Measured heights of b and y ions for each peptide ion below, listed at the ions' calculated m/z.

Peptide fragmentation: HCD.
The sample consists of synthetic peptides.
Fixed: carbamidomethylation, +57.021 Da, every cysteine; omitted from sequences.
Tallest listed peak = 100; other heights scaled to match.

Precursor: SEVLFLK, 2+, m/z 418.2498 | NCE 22
619.418 Th, 100 = y5
520.349 Th, 27 = y4
407.265 Th, 11 = y3
316.150 Th, 12 = b3
260.197 Th, 52 = y2
217.082 Th, 73 = b2
147.113 Th, 21 = y1

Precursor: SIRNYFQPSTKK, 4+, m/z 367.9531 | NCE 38
634.331 Th, 41 = b5
560.340 Th, 78 = y5
471.267 Th, 71 = b4
463.287 Th, 73 = y4
376.255 Th, 32 = y3
357.224 Th, 53 = b3
280.674 Th, 15 = y5 2+
275.208 Th, 63 = y2
201.123 Th, 39 = b2
147.113 Th, 100 = y1
126.090 Th, 7 = y3 3+

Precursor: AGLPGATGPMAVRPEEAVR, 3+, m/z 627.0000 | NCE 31
904.478 Th, 1 = y18 2+
875.967 Th, 1 = y17 2+
856.464 Th, 1 = y7
819.425 Th, 100 = y16 2+
770.899 Th, 91 = y15 2+
742.388 Th, 32 = y14 2+
706.869 Th, 41 = y13 2+
700.362 Th, 3 = y6
656.346 Th, 36 = y12 2+
627.835 Th, 17 = y11 2+
579.308 Th, 1 = y10 2+
513.788 Th, 2 = y9 2+
478.270 Th, 1 = y8 2+
474.267 Th, 3 = y4
467.261 Th, 1 = b6
428.735 Th, 1 = y7 2+
396.224 Th, 1 = b5
350.685 Th, 1 = y6 2+
345.224 Th, 3 = y3
339.203 Th, 1 = b4
242.150 Th, 4 = b3
175.119 Th, 5 = y1
129.066 Th, 1 = b2

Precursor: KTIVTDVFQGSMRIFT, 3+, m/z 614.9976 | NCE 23
1086.540 Th, 3 = y9
1032.572 Th, 5 = b9
939.472 Th, 21 = y8
904.514 Th, 37 = b8
862.464 Th, 46 = b15 2+
811.413 Th, 100 = y7
807.421 Th, 1 = y14 2+
788.929 Th, 69 = b14 2+
757.445 Th, 95 = b7
754.392 Th, 19 = y6
732.387 Th, 23 = b13 2+
701.345 Th, 2 = y12 2+
667.360 Th, 14 = y5
658.377 Th, 21 = b6
588.817 Th, 2 = b11 2+
545.301 Th, 13 = b10 2+
543.774 Th, 18 = y9 2+
543.350 Th, 4 = b5
536.319 Th, 8 = y4
516.790 Th, 18 = b9 2+
470.239 Th, 20 = y8 2+
452.761 Th, 12 = b8 2+
442.302 Th, 13 = b4
406.210 Th, 6 = y7 2+
380.218 Th, 2 = y3
379.226 Th, 10 = b7 2+
377.699 Th, 3 = y6 2+
343.234 Th, 3 = b3
329.692 Th, 1 = b6 2+
267.134 Th, 21 = y2
230.150 Th, 1 = b2
120.066 Th, 30 = y1

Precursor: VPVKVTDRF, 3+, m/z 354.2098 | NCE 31
864.494 Th, 24 = y7
765.425 Th, 100 = y6
637.330 Th, 99 = y5
538.262 Th, 57 = y4
437.214 Th, 11 = y3
383.216 Th, 21 = y6 2+
322.187 Th, 26 = y2
197.128 Th, 17 = b2
166.086 Th, 11 = y1

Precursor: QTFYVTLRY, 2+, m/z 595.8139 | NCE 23
1062.562 Th, 6 = y8
961.514 Th, 47 = y7
814.446 Th, 42 = y6
740.361 Th, 1 = b6
651.382 Th, 70 = y5
639.314 Th, 3 = b5
552.314 Th, 100 = y4
540.245 Th, 5 = b4
531.785 Th, 1 = y8 2+
505.277 Th, 9 = b8 2+
481.261 Th, 7 = y7 2+
451.266 Th, 13 = y3
407.727 Th, 4 = y6 2+
377.182 Th, 6 = b3
338.182 Th, 10 = y2
326.195 Th, 1 = y5 2+
230.114 Th, 23 = b2
182.081 Th, 7 = y1

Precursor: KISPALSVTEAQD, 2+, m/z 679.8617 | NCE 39
1097.620 Th, 9 = b11
1026.583 Th, 25 = b10
897.540 Th, 20 = b9
796.493 Th, 40 = b8
697.424 Th, 76 = b7
610.392 Th, 88 = b6
549.314 Th, 6 = b11 2+
497.308 Th, 51 = b5
449.274 Th, 17 = b9 2+
426.271 Th, 5 = b4
349.216 Th, 21 = b7 2+
333.140 Th, 23 = y3
329.218 Th, 64 = b3
305.700 Th, 2 = b6 2+
262.103 Th, 100 = y2
242.186 Th, 28 = b2
134.045 Th, 81 = y1

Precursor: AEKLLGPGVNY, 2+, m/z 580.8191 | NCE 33
1089.594 Th, 2 = y10
979.557 Th, 23 = b10
960.551 Th, 39 = y9
865.514 Th, 52 = b9
832.456 Th, 3 = y8
766.446 Th, 50 = b8
719.372 Th, 11 = y7
709.424 Th, 4 = b7
612.372 Th, 38 = b6
606.288 Th, 83 = y6
555.350 Th, 100 = b5
549.267 Th, 52 = y5
442.266 Th, 98 = b4
433.261 Th, 2 = b9 2+
395.193 Th, 6 = y3
383.727 Th, 7 = b8 2+
329.182 Th, 25 = b3
296.124 Th, 86 = y2
201.087 Th, 32 = b2
182.081 Th, 66 = y1

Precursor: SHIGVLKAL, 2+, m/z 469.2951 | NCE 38
806.488 Th, 1 = b8
735.451 Th, 1 = b7
713.492 Th, 1 = y7
607.356 Th, 5 = b6
600.408 Th, 2 = y6
543.386 Th, 1 = y5
494.272 Th, 17 = b5
444.318 Th, 2 = y4
425.779 Th, 1 = y8 2+
403.748 Th, 1 = b8 2+
395.204 Th, 16 = b4
368.229 Th, 1 = b7 2+
338.182 Th, 20 = b3
331.234 Th, 11 = y3
225.098 Th, 100 = b2
203.139 Th, 9 = y2
198.106 Th, 1 = b4 2+
132.102 Th, 11 = y1

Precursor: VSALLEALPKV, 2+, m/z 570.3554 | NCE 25
1040.635 Th, 28 = y10
1022.624 Th, 2 = b10
953.603 Th, 40 = y9
894.529 Th, 1 = b9
882.566 Th, 27 = y8
797.477 Th, 11 = b8
769.482 Th, 63 = y7
684.393 Th, 12 = b7
656.398 Th, 47 = y6
613.356 Th, 5 = b6
527.355 Th, 19 = y5
520.821 Th, 4 = y10 2+
511.816 Th, 2 = b10 2+
484.313 Th, 11 = b5
477.305 Th, 7 = y9 2+
456.318 Th, 22 = y4
441.787 Th, 3 = y8 2+
385.245 Th, 15 = y7 2+
371.229 Th, 24 = b4
343.234 Th, 100 = y3
258.145 Th, 21 = b3
246.181 Th, 7 = y2
187.108 Th, 34 = b2
118.086 Th, 1 = y1

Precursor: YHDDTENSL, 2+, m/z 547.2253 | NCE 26
962.349 Th, 65 = b8
875.317 Th, 100 = b7
761.274 Th, 72 = b6
632.231 Th, 21 = b5
531.183 Th, 9 = b4
481.678 Th, 43 = b8 2+
438.162 Th, 17 = b7 2+
416.156 Th, 6 = b3
381.140 Th, 7 = b6 2+
333.177 Th, 11 = y3
301.130 Th, 28 = b2
219.134 Th, 70 = y2
132.102 Th, 40 = y1

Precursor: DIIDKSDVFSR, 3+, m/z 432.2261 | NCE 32
953.469 Th, 26 = y8
838.442 Th, 25 = y7
787.383 Th, 5 = b7
710.347 Th, 100 = y6
623.315 Th, 32 = y5
533.780 Th, 21 = y9 2+
508.288 Th, 30 = y4
477.238 Th, 30 = y8 2+
419.725 Th, 30 = y7 2+
409.219 Th, 33 = y3
262.151 Th, 11 = y2
229.118 Th, 19 = b2
205.113 Th, 1 = y3 2+
175.119 Th, 19 = y1

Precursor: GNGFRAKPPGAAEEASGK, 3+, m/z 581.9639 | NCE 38
1013.490 Th, 14 = y11
916.437 Th, 58 = y10
819.384 Th, 42 = y9
799.390 Th, 15 = b17 2+
762.363 Th, 11 = y8
731.395 Th, 100 = b7
727.363 Th, 15 = b15 2+
691.844 Th, 28 = b14 2+
691.326 Th, 23 = y7
627.323 Th, 22 = b13 2+
603.300 Th, 15 = b6
532.263 Th, 12 = b5
507.249 Th, 23 = y11 2+
491.246 Th, 22 = y5
463.254 Th, 14 = b9 2+
458.722 Th, 42 = y10 2+
414.727 Th, 44 = b8 2+
362.203 Th, 19 = y4
291.166 Th, 27 = y3
204.134 Th, 35 = y2
147.113 Th, 72 = y1

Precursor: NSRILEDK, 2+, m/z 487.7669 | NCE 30
860.484 Th, 5 = y7
828.421 Th, 78 = b7
773.452 Th, 4 = y6
713.394 Th, 100 = b6
617.350 Th, 5 = y5
584.352 Th, 29 = b5
504.266 Th, 7 = y4
471.267 Th, 12 = b4
430.745 Th, 8 = y7 2+
391.182 Th, 24 = y3
387.229 Th, 2 = y6 2+
358.183 Th, 12 = b3
262.140 Th, 84 = y2
202.082 Th, 3 = b2
147.113 Th, 49 = y1